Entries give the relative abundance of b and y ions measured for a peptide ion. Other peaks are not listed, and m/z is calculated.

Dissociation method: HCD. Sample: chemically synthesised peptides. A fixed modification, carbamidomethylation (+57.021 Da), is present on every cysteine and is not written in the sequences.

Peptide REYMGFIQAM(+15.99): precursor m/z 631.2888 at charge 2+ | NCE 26
166.0532 60 y1
237.0903 85 y2
286.1510 2 b2
365.1489 24 y3
392.6760 4 b6(2+)
449.2143 20 b3
478.2330 12 y4
513.2473 9 b8(2+)
548.7659 12 b9(2+)
580.2548 12 b4
625.3014 2 y5
637.2762 9 b5
682.3229 4 y6
784.3447 58 b6
813.3633 2 y7
897.4287 77 b7
976.4267 1 y8
1025.4873 100 b8
1096.5244 47 b9

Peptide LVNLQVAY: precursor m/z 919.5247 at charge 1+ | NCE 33
182.0812 5 y1
213.1598 23 b2
253.1183 5 y2
327.2027 100 b3
352.1867 1 y3
440.2867 33 b4
480.2453 3 y4
568.3453 19 b5
667.4138 7 b6
738.4509 2 b7

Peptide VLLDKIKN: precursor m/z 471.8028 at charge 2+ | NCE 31
133.0608 23 y1
213.1598 54 b2
261.1557 36 y2
309.1845 2 y5(2+)
326.2438 3 b3
365.7265 15 y6(2+)
374.2398 14 y3
422.2686 23 y7(2+)
441.2708 3 b4
502.3347 18 y4
569.3657 3 b5
617.3617 46 y5
682.4498 8 b6
730.4457 100 y6
810.5447 1 b7
843.5298 26 y7

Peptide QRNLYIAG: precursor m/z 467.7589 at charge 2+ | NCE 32
147.0764 29 y2
256.6506 6 b4(2+)
260.1605 2 y3
285.1670 2 b2
338.1823 4 b5(2+)
399.2099 6 b3
512.2939 42 b4
675.3573 100 b5
788.4413 30 b6

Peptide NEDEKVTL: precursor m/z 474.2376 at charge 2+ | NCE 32
132.1019 100 y1
233.1496 80 y2
244.0928 44 b2
332.2180 2 y3
359.1198 9 b3
408.6903 2 b7(2+)
417.2162 2 y7(2+)
460.3130 23 y4
488.1623 14 b4
589.3555 29 y5
616.2573 7 b5
704.3825 32 y6
715.3257 21 b6
816.3734 10 b7
833.4251 7 y7

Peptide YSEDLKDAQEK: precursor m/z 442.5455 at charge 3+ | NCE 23
147.1128 1 y1
251.1026 8 b2
359.6901 2 y6(2+)
416.2322 39 y7(2+)
473.7456 5 y8(2+)
475.2511 2 y4
495.1722 11 b4
538.2669 27 y9(2+)
581.7830 100 y10(2+)
590.2780 10 y5
718.3730 2 y6

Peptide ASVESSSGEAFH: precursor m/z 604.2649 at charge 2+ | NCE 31
156.0768 50 y1
159.0764 17 b2
258.1448 8 b3
303.1452 22 y2
367.6588 4 y7(2+)
374.1823 18 y3
387.1874 16 b4
503.2249 3 y4
525.2303 9 y10(2+)
560.2463 29 y5
561.2515 7 b6
647.2784 38 y6
648.2835 10 b7
734.3104 46 y7
821.3424 100 y8
950.3850 70 y9
1049.4534 11 y10
1136.4855 3 y11

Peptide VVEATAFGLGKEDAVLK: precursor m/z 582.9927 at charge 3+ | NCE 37
147.1128 70 y1
199.1441 100 b2
260.1969 75 y2
328.1867 12 b3
359.2653 9 y3
399.2238 4 b4
401.7371 3 y7(2+)
430.2478 3 y8(2+)
430.3024 34 y4
486.7899 10 y9(2+)
500.2715 4 b5
515.3006 26 y10(2+)
545.3293 14 y5
588.8348 37 y11(2+)
624.3533 18 y12(2+)
674.3719 24 y6
674.8772 16 y13(2+)
710.3958 19 y14(2+)
774.9171 11 y15(2+)
802.4669 13 y7
824.4512 9 y16(2+)
859.4883 69 y8
972.5724 18 y9
1029.5939 75 y10
1176.6624 35 y11
1247.6995 11 y12
1348.7471 5 y13

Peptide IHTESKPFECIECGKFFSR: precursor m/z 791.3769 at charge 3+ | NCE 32
175.1190 13 y1
251.1503 100 b2
262.1510 8 y2
352.1979 14 b3
409.2194 7 y3
451.2211 9 y7(2+)
481.2405 5 b4
515.7424 4 y8(2+)
556.2878 19 y4
684.3828 6 y5
696.3675 4 b6
716.8210 6 y11(2+)
741.4042 21 y6
790.3552 5 y12(2+)
838.8816 42 y13(2+)
901.4349 33 y7
902.9291 11 y14(2+)
946.4451 15 y15(2+)
1010.9664 9 y16(2+)
1030.4774 41 y8
1061.4902 39 y17(2+)
1130.0197 5 y18(2+)
1143.5615 17 y9
1303.5922 16 y10
1432.6348 10 y11
1579.7032 9 y12
1676.7560 41 y13

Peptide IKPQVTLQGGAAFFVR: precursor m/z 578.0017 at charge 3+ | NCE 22
175.1190 5 y1
242.1863 33 b2
274.1874 5 y2
284.6657 5 y4(2+)
320.1843 10 y5(2+)
334.2105 1 b6(2+)
355.7029 6 y6(2+)
384.2136 4 y7(2+)
390.7525 8 b7(2+)
412.7243 7 y8(2+)
421.2558 29 y3
454.7818 28 b8(2+)
467.2976 2 b4
476.7536 21 y9(2+)
483.2926 11 b9(2+)
511.8033 11 b10(2+)
547.3218 20 b11(2+)
566.3661 8 b5
568.3242 67 y4
582.8404 13 b12(2+)
583.8195 7 y11(2+)
633.3537 5 y12(2+)
639.3613 61 y5
656.3746 5 b13(2+)
710.3984 18 y6
745.9094 89 y14(2+)
767.4199 26 y7
780.4978 33 b7
809.9568 5 y15(2+)
824.4413 100 y8
908.5564 16 b8
952.4999 16 y9
965.5778 8 b9
1022.5993 7 b10
1093.6365 6 b11
1164.6736 2 b12

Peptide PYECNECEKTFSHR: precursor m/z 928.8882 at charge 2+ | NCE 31
175.1190 83 y1
261.1234 69 b2
312.1779 32 y2
390.1660 67 b3
399.2099 75 y3
546.2783 65 y4
550.1966 33 b4
647.3260 90 y5
654.2935 7 y10(2+)
664.2396 12 b5
734.3088 75 y11(2+)
775.4210 66 y6
793.2821 20 b6
798.8301 100 y12(2+)
880.3618 75 y13(2+)
904.4636 35 y7
953.3128 8 b7
1064.4941 77 y8
1082.3553 13 b8
1193.5367 40 y9
1210.4503 16 b9
1307.5797 56 y10
1311.4980 13 b10
1458.5664 7 b11
1467.6104 46 y11
1596.6530 31 y12
1682.6573 16 b13

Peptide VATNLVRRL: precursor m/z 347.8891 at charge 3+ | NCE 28
171.1128 3 b2
385.7534 3 y6(2+)
436.2773 41 y7(2+)
471.7958 100 y8(2+)

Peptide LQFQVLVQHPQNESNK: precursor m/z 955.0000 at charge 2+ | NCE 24
242.1499 24 b2
348.1878 13 y3
389.2183 11 b3
477.2303 9 y4
591.2733 15 y5
616.3453 22 b5
719.3318 8 y6
729.4294 15 b6
816.3846 100 y7
828.4978 24 b7
834.4286 92 y14(2+)
953.4435 59 y8
956.5564 17 b8
1081.5021 32 y9
1093.6152 47 b9
1180.5706 59 y10
1190.6681 10 b10
1293.6545 71 y11
1392.7230 39 y12
1520.7816 17 y13
1667.8500 17 y14

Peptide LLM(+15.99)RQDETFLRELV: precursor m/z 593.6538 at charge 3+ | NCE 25
118.0863 18 y1
227.1754 20 b2
231.1703 4 y2
315.2027 2 y5(2+)
329.6889 3 b5(2+)
374.2108 2 b3
387.2024 13 b6(2+)
388.7369 13 y6(2+)
439.2607 6 y7(2+)
451.7237 27 b7(2+)
502.2475 23 b8(2+)
516.3140 16 y4
530.3119 1 b4
575.7817 7 b9(2+)
629.3981 42 y5
658.3705 3 b5
703.3754 9 y11(2+)
710.3743 6 b11(2+)
773.3975 5 b6
774.8956 52 b12(2+)
776.4665 41 y6
776.8931 100 y12(2+)
831.4376 55 b13(2+)
833.4351 33 y13(2+)
877.5142 29 y7
1003.4877 11 b8
1006.5568 6 y8
1121.5837 2 y9
1150.5562 3 b9